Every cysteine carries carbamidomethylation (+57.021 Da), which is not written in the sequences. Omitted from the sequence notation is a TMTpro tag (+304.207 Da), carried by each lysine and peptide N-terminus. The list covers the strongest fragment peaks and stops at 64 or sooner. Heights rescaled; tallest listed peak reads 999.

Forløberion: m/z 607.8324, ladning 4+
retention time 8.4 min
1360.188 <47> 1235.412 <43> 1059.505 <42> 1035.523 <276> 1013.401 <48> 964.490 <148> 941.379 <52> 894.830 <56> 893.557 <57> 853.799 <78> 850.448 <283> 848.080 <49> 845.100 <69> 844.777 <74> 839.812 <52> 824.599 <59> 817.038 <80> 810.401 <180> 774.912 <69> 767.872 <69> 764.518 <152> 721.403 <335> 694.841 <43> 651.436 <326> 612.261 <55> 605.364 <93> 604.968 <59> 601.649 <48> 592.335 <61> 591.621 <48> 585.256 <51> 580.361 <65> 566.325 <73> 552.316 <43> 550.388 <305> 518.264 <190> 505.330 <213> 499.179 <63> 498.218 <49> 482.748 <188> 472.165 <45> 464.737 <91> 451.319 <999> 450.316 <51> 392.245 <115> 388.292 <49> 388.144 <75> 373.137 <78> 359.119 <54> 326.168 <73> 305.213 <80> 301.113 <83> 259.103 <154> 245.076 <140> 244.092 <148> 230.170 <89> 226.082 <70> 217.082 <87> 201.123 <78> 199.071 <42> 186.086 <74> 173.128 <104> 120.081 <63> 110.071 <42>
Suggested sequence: SLTDENALSGNEELTVK - secure
Elemental formula: C91[13C]14H176N22[15N]4O38
Theoretical neutral mass: 2427.2990 Da
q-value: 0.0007
Source protein: Endoplasmin (HSP90B1, P14625)
Position in protein: 119-135
Taxon: Homo sapiens
Cleavage: one end was not made by the enzyme
Residues the ladder does not order: T3-D4, L8-E12
Fragment annotation: 451.319: y1 +K, 550.388: y2 +V, 651.436: y3 +T, 764.518: y4 +L, 893.557: y5 +E, 392.245: b1 +S, 505.330: b2 +L, 721.403: b4 +TD, 850.448: b5 +E, 964.490: b6 +N, 1035.523: b7 +A, 173.128: int LS-CO, 186.086: int NA, 199.071: int TD-H2O, 201.123: int LS, 217.082: int TD, 226.082: int EN-H2O, 244.092: int EN, 245.076: int DE, 259.103: int SGN, 301.113: int GNE, 359.119: int DEN, 373.137: int NEE, 388.144: int SGNE, 305.213: tag ion

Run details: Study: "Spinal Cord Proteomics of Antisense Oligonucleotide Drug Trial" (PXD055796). Organism of origin: Homo sapiens. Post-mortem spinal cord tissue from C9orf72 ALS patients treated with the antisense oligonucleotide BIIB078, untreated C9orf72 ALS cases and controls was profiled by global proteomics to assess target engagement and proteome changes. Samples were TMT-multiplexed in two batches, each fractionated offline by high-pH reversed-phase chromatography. The sample: run type: fraction series; material: spinal cord tissue; extract: high-pH reversed-phase peptide fraction; fraction: 58. Enzyme used for proteolysis: trypsin. Instrument: Orbitrap Astral (fragmentation by HCD).